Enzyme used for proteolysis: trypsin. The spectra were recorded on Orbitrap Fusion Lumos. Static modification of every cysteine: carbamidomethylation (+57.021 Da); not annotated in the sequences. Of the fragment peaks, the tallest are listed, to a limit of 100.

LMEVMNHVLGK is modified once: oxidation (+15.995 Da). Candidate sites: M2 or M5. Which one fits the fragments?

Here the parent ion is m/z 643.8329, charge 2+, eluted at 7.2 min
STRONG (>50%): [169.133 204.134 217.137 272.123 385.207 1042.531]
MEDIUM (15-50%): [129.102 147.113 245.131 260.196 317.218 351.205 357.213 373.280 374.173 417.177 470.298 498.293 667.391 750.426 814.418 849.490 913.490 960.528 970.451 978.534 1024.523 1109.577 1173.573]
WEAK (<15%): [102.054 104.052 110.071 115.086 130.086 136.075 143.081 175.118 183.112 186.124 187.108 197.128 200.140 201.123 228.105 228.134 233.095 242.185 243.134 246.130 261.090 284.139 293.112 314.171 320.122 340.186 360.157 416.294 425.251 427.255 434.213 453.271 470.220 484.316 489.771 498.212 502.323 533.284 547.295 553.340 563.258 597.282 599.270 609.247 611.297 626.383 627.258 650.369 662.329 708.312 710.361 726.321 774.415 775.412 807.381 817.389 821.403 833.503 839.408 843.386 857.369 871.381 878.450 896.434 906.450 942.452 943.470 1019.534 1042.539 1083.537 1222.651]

The residue carrying it is M5: LMEVM[Oxidation]NHVLGK. Checked against b2 at 245.131, y7 at 814.418 and y8 at 913.490: M5 fits, no fit for M2.

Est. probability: 99%
Peak labels:
102.05	E immonium
104.05	M immonium
110.07	H immonium
129.10	y1-H2O
130.09	y1-NH3
147.11	y1
186.12	y2-H2O
187.11	y2-NH3
204.13	y2
217.14	a2
245.13	b2
317.22	y3
360.16	int(MEV)
374.17	b3
416.29	y4
498.21	int(VM[Oxidation]NH)
553.34	y5
650.37	y6-NH3
667.39	y6
750.43	y7-CH4SO
807.38	b7-CH4SO
814.42	y7
843.39	a7
849.49	y8-CH4SO
871.38	b7
906.45	b8-CH4SO
913.49	y8
942.45	a8
970.45	b8
978.53	y9-CH4SO
1019.53	b9-CH4SO
1024.52	y9-H2O
1042.54	y9
1083.54	b9
1109.58	y10-CH4SO
1173.57	y10